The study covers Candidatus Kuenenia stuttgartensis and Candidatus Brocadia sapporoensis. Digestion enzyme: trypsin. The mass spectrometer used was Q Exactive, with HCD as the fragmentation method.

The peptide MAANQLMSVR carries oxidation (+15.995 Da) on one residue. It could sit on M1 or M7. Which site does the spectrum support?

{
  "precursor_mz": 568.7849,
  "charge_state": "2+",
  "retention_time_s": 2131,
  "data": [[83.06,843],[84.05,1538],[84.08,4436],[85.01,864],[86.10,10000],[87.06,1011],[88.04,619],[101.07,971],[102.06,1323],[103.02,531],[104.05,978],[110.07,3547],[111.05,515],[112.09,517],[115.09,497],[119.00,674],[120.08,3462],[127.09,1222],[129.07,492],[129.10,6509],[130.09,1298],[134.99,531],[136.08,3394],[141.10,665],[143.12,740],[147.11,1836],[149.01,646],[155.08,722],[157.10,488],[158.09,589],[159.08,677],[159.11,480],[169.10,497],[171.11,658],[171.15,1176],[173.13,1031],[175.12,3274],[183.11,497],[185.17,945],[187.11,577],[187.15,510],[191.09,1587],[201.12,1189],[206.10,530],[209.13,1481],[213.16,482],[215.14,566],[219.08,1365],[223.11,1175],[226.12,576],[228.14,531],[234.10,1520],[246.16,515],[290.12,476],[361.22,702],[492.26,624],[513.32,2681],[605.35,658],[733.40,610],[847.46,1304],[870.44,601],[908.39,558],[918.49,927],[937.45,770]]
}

The observation of b2 at 219.08, y7 at 847.46 and y8 at 918.49 is consistent with M1 and inconsistent with M7. Site = M1; peptide = M[+15.9949]AANQLMSVR.

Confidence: confident
Fragment annotation: {"immonium Q-NH3": 84.05, "immonium L/I": 86.10, "immonium N": 87.06, "immonium Q": 101.07, "immonium M": 104.05, "immonium R-NH3": 112.09, "b2-CH4SO": 155.08, "y1-NH3": 158.09, "y1": 175.12, "a2": 191.09, "b2": 219.08, "b3-CH4SO": 226.12, "b3": 290.12, "y3": 361.22, "y4": 492.26, "y5": 605.35, "y6": 733.40, "y7": 847.46, "y8": 918.49}